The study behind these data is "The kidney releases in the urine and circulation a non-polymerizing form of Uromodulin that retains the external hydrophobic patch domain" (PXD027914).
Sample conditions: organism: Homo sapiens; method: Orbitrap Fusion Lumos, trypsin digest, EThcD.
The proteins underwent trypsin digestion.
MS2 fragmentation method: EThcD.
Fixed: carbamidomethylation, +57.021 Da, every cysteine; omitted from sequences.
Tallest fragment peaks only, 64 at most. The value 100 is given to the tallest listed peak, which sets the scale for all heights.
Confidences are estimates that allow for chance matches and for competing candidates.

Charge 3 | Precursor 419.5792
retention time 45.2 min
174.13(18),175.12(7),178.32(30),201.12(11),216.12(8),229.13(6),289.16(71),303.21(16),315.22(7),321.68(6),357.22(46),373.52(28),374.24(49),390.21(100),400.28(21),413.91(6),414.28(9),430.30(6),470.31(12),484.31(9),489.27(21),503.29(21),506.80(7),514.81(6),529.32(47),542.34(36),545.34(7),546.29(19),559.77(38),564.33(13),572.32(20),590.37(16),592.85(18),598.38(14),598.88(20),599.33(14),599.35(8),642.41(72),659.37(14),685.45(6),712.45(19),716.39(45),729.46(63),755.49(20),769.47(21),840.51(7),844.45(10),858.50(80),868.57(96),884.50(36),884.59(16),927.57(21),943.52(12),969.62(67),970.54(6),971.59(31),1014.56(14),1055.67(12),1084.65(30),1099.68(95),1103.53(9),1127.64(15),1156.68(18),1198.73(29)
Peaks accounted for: a2 = 201.12, z3 = 315.22, b6 2+ = 321.68, c3 = 374.24, prec-NH3 3+ = 413.91, z4 = 414.28, y4 = 430.30, c4 = 489.27, z10 2+ = 506.80, y10 2+ = 514.81, z5 = 542.34, c5 = 546.29, c11 2+ = 564.33, y11 2+ = 572.32, c6 = 659.37, z7 = 712.45, c7 = 716.39, z8 = 769.47, c8 = 844.45, z9 = 884.50, c9 = 943.52, c10 = 1014.56, c11 = 1127.64
Top hit: LDKDGLGQVALK (possible); else LDKDGLGQVAIK (possible)